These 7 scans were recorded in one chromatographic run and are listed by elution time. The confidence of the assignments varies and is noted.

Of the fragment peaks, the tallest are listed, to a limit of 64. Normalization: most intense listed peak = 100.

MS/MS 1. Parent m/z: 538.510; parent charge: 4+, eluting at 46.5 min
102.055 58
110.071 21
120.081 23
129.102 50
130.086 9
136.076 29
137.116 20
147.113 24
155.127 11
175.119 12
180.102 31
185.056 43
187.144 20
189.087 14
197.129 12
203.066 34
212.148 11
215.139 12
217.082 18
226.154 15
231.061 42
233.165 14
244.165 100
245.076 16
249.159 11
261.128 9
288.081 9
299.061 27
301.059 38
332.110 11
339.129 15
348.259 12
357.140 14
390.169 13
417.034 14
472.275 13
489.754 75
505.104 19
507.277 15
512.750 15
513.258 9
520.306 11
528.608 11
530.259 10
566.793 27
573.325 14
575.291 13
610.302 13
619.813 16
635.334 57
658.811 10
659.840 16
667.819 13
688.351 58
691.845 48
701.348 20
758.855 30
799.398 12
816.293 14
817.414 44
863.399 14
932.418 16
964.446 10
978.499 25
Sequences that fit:
#1 IKQHLENDPGSN[Deamidated]EDTDIPK [0.99]
Order not shown by the fragments: I1-D8, P9-G10, D16-I17
Fragment ions: {"y2": 244.17, "b8^2": 489.75, "y6": 688.35, "immonium E": 102.06, "y1-H2O": 129.10, "b10^2": 566.79, "b8": 978.50, "y1": 147.11, "immonium H": 110.07, "y8": 932.42, "y2-H2O": 226.15, "internal-DPGS": 357.14, "y5": 573.33, "y4": 472.28, "b11^2": 610.30, "b12^2": 667.82, "internal-SN[Deamidated]E": 332.11, "b12-H2O^2": 658.81, "y1-NH3": 130.09}

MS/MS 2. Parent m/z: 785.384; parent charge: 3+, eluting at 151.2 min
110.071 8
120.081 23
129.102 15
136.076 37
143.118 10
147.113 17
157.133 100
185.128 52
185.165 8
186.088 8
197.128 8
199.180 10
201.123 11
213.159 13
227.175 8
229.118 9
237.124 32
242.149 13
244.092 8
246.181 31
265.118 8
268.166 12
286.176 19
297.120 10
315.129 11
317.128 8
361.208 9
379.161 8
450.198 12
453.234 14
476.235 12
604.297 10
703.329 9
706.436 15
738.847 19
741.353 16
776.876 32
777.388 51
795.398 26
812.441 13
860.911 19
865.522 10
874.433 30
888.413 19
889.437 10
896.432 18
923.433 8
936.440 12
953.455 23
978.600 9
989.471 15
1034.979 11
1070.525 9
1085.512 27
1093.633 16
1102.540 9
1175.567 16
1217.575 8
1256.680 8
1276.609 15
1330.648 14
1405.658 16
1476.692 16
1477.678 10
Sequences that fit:
#1 AITYNAMLAETSTVFHQN[Deamidated]DVK [0.95]
Order not shown by the fragments: A1-I2, S12-V14
Fragment ions: {"a2": 157.13, "b2": 185.13, "immonium Y": 136.08, "internal-TY-CO": 237.12, "y2": 246.18, "y19^2": 1085.51, "y14^2": 795.40, "y17^2": 953.46, "immonium F": 120.08, "y15^2": 860.91, "y7": 888.41, "y13^2": 738.85, "b3": 286.18, "y16^2": 896.43, "y1": 147.11, "y13": 1476.69, "y6": 741.35, "y12": 1405.66, "y10": 1175.57, "y1-H2O": 129.10, "y11": 1276.61, "y4": 476.24, "internal-TYNA": 450.20, "b3-H2O": 268.17, "y18^2": 1034.98, "internal-TV": 201.12, "y5": 604.30, "y3": 361.21, "y9-H2O": 1070.53, "y12^2": 703.33, "internal-TY": 265.12, "internal-QN[Deamidated]": 244.09, "immonium H": 110.07, "internal-TYN": 379.16, "internal-NAM": 317.13, "internal-NA": 186.09}

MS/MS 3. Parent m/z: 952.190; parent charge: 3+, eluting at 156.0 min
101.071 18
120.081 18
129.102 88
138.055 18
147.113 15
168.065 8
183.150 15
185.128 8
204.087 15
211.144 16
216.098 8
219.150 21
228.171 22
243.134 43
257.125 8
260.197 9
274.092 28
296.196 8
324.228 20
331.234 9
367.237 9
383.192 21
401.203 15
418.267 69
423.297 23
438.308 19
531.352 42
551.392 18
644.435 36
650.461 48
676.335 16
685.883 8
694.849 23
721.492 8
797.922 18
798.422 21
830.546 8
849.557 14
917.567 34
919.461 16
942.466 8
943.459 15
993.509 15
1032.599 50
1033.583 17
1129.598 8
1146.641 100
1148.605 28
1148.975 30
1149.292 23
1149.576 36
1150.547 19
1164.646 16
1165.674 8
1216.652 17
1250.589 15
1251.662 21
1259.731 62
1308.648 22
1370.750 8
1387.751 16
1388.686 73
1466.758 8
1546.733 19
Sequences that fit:
#1 KVPILVAQEGESSQQLNDSSVIISALK selected as M+1 [0.75]
#2 KVPILVAQEGESSQ[Deamidated]QLNDSSVIISALK [0.05]
#3 KVPILVAQEGESSQQ[Deamidated]LNDSSVIISALK [0.05]
Fragment ions (first sequence): {"y11": 1146.64, "y1-H2O": 129.10, "y4": 418.27, "y12": 1259.73, "y10": 1032.60, "b6": 650.46, "y5": 531.35, "y6": 644.44, "y9": 917.57, "internal-VPIL": 423.30, "b2": 228.17, "b15^2 M+1": 798.42, "internal-PIL": 324.23, "b4": 438.31, "b15^2": 797.92, "b5": 551.39, "immonium Q": 101.07, "b2-NH3": 211.14, "y1": 147.11, "b8": 849.56, "y2": 260.20, "y3": 331.23, "y11-NH3": 1129.60, "y13-NH3": 1370.75, "b7": 721.49, "internal-SQ": 216.10, "internal-QQ": 257.13, "y8": 830.55, "internal-AL": 185.13, "y13-NH3^2": 685.88}

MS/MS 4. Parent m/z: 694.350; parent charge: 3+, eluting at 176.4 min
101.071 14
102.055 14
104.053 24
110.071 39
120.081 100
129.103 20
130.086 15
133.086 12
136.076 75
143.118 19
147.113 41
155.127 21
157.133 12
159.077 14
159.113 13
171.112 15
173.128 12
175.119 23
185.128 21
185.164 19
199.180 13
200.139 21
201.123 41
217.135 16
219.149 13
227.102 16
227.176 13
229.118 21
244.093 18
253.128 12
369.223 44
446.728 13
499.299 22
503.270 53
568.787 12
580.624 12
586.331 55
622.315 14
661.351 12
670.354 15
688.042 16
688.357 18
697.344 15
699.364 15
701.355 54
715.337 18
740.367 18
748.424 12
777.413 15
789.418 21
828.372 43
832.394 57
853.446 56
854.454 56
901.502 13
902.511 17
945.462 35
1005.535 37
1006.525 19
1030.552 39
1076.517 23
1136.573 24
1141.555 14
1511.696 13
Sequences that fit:
#1 PDITHQSLLMLMDSPLNR [0.90]
Order not shown by the fragments: P1-L8, P15-N17
Fragment ions: {"y7": 832.39, "y5": 586.33, "y6": 701.36, "b9^2": 503.27, "immonium H": 110.07, "b9": 1005.54, "b17-NH3^2": 945.46, "immonium M": 104.05, "b10": 1136.57, "y1": 175.12, "y9": 1076.52, "y4": 499.30, "precursor-H2O^3": 688.36, "immonium Q": 101.07, "b8^2": 446.73, "b10^2": 568.79}

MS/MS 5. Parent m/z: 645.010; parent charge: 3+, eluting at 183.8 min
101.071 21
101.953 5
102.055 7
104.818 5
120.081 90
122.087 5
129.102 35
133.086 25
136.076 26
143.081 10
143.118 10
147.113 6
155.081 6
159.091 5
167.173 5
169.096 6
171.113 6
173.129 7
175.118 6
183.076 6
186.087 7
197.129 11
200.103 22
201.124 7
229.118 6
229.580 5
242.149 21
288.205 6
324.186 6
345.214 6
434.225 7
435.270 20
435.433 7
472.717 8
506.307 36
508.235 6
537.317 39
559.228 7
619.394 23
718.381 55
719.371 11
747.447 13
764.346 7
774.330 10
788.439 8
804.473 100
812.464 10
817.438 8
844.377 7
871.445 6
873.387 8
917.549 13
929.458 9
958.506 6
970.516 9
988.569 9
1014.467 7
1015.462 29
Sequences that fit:
#1 AQSVGDSEVAAIGQLAFLR selected as M+1 [0.90]
Order not shown by the fragments: A1-Q2, S3-E8
Fragment ions: {"y7": 804.47, "immonium F": 120.08, "y4": 506.31, "b11": 1015.46, "y5": 619.39, "b2": 200.10, "immonium Q": 101.07, "internal-QL": 242.15, "y3": 435.27, "y8": 917.55, "y6": 747.45, "b8": 774.33, "internal-VA-CO": 143.12, "internal-AA": 143.08, "b9": 873.39, "internal-EV-CO": 201.12, "internal-GQ": 186.09, "immonium E": 102.06, "b2-NH3": 183.08, "y1": 175.12, "internal-VA": 171.11, "internal-EV": 229.12, "y2": 288.21}

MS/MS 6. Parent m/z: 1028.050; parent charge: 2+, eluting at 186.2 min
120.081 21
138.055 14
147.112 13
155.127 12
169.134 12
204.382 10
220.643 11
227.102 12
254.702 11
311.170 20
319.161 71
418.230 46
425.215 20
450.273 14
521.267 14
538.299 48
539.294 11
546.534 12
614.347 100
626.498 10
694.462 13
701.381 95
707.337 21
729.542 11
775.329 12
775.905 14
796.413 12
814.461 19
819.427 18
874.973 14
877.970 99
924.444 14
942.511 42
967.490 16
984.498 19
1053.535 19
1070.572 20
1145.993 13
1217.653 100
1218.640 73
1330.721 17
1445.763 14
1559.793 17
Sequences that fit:
#1 EGLPVNNIFQQISPVVGDK selected as M+1 [0.75]
#2 EGLPVNN[Deamidated]IFQQISPVVGDK [0.15]
The 1 Da shift has two readings: isotope or deamidation.
Fragment ions (first sequence): {"y6": 614.35, "y11": 1217.65, "y16^2": 877.97, "y7": 701.38, "y3": 319.16, "internal-PVNNI": 538.30, "y4": 418.23, "y9": 942.51, "b7-NH3": 707.34, "immonium F": 120.08, "internal-PVNN": 425.22, "internal-PVN": 311.17, "y10": 1070.57, "b9": 984.50, "y8": 814.46, "y10-NH3": 1053.54, "b8-H2O": 819.43, "y12": 1330.72, "b9-NH3": 967.49, "y1": 147.11}

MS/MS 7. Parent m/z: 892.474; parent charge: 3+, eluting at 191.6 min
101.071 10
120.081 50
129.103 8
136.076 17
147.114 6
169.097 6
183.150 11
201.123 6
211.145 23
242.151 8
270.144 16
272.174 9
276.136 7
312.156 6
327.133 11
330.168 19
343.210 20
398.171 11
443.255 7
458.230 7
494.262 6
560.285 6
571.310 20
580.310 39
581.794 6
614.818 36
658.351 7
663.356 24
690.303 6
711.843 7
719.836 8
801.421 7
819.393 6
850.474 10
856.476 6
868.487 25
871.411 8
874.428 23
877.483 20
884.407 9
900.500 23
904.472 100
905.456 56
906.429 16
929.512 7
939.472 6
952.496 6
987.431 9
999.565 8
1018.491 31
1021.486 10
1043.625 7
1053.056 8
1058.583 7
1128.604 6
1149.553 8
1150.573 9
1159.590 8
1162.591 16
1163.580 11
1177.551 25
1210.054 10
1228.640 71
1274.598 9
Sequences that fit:
#1 ISELQPSLPPGSLQPLLSC[Carbamidomethyl]SLDAPR [0.90]
Order not shown by the fragments: I1-S2, P6-L8, P9-Q14, P15-L16, L17-C19, S20-L21, P24-R25
Fragment ions: {"y17^2": 904.47, "y11": 1228.64, "internal-PPGSLQ": 580.31, "y11^2": 614.82, "y9": 1018.49, "b8": 868.49, "y3": 343.21, "b5": 571.31, "b3": 330.17, "b8-H2O": 850.47, "immonium Q": 101.07, "y2": 272.17, "y20^2": 1053.06, "y4": 458.23, "y6": 658.35, "b4": 443.26, "b3-H2O": 312.16, "b2": 201.12, "y18-NH3^2": 952.50}

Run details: Sample organism: Homo sapiens. Cleaved with trypsin. Fragmentation = HCD.